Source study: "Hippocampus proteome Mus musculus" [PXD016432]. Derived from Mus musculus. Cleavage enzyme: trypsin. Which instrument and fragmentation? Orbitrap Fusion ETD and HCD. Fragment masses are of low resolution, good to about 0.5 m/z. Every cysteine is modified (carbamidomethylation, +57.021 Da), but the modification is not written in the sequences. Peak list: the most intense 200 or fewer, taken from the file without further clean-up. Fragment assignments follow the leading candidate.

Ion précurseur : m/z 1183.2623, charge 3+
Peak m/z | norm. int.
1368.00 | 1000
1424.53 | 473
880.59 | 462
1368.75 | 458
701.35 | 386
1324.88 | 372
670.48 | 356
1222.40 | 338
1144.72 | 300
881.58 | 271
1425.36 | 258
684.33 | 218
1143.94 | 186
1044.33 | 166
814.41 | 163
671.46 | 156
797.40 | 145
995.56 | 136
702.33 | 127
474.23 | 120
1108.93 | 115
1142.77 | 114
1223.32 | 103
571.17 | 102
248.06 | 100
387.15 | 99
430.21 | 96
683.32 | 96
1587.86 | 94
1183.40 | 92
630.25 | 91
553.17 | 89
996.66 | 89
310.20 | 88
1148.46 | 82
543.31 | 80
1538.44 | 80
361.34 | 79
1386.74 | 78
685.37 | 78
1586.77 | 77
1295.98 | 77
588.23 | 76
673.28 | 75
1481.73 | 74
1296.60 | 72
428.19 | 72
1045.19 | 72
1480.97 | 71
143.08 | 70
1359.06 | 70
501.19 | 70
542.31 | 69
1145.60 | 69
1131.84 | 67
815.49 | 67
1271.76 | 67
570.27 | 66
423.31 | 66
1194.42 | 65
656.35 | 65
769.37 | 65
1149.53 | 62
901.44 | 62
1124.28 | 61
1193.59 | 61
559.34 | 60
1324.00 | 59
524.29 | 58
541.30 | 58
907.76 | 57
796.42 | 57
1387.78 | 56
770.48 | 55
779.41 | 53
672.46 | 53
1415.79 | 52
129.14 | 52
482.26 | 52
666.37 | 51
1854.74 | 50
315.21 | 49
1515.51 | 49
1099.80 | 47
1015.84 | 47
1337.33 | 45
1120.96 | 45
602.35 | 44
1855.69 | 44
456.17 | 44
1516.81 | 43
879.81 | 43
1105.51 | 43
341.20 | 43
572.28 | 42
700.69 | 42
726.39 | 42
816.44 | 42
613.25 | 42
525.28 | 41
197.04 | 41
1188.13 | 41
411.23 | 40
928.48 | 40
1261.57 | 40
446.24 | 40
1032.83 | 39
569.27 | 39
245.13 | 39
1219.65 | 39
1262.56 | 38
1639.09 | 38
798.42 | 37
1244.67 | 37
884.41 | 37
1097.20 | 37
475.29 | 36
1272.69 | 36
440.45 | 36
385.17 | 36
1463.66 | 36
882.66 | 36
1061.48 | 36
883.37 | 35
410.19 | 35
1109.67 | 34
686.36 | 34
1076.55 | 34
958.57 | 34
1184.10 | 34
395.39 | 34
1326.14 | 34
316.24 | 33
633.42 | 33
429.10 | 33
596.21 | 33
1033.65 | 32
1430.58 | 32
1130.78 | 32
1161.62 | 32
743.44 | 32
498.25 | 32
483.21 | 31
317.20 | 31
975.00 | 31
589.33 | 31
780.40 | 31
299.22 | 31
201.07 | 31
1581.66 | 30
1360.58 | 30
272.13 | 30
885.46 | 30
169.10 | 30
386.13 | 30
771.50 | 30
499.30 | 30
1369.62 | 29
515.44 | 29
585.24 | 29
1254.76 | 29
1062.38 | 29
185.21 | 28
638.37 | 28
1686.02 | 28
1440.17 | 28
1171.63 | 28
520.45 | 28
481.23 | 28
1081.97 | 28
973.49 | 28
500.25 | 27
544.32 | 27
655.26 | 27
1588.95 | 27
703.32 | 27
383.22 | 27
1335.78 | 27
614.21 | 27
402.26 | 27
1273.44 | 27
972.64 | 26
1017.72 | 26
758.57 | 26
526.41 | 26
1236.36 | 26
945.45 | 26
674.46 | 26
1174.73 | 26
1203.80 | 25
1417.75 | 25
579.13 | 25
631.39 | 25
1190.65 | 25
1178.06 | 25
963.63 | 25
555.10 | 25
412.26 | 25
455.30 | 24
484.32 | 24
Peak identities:
248.06 → y2+ +TK
361.34 → y3+ +I
670.48 → y6+ +PVL
880.59 → y8+ +PI
995.56 → y9+ +D
1142.77 → y10+ +F
1271.76 → y11+ +E
1386.74 → y12+ +D
1586.77 → y14+ +AE
1044.33 → y19++
1108.93 → y20++ +E
1143.94 → y21++ +A
1222.40 → y23++ +GV
1368.00 → y26++ +SGF
1424.53 → y27++ +I
143.08 → b2+ +AA
272.13 → b3+ +E
387.15 → b4+ +D
474.23 → b5+ +S
588.23 → b6+ +N
701.35 → b7+ +L
814.41 → b8+ +I
901.44 → b9+ +S
1105.51 → b11+ +GF
1261.57 → b13+ +GV
1368.75 → y12-H2O+
570.27 → b6-H2O+
571.17 → b6-NH3+
683.32 → b7-H2O+
684.33 → b7-NH3+
797.40 → b8-NH3+
475.29 → b5+ isotope
572.28 → b6-NH3+ isotope
589.33 → b6+ isotope
671.46 → y6+ isotope
685.37 → b7-NH3+ isotope
702.33 → b7+ isotope
798.42 → b8-NH3+ isotope
815.49 → b8+ isotope
881.58 → y8+ isotope
996.66 → y9+ isotope
1262.56 → b13+ isotope
1272.69 → y11+ isotope
1369.62 → y12-H2O+ isotope
1387.78 → y12+ isotope
Best candidate: AAEDSNLISGFGVAEGSEKVAEDEFDPIPVLITK
Reliability: 0.99
Alternatives: none
Formula: C157H247N37O56; Calculated mass: 3546.7617 Da; Precursor error: +0.9 ppm; Species: Mus musculus; Observed mass: 3546.765 Da; Order taken from the database: G10-F11, G12-V13, G16-V20, A21-E22, P27-I28, P29-L31, T33-K34